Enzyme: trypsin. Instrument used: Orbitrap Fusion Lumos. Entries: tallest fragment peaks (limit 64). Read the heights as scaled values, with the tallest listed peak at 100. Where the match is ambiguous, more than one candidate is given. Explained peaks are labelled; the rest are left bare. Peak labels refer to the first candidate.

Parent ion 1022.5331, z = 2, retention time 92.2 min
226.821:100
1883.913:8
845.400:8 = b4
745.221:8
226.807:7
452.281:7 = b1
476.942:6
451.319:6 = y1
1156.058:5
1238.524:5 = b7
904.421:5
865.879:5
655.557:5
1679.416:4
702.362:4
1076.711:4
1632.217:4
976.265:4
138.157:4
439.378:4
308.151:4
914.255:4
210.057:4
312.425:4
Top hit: [TMTpro]-FYDDMFDELLK[TMTpro]
Estimated confidence: highly likely
Mods: a TMTpro tag on the N-terminus and a TMTpro tag on K11; Chemical formula: C83[13C]14H144N14[15N]4O27S; Mass error: -0.2 ppm; Bonds covered: 4 of 10; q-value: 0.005; Observed mass: 2043.052 Da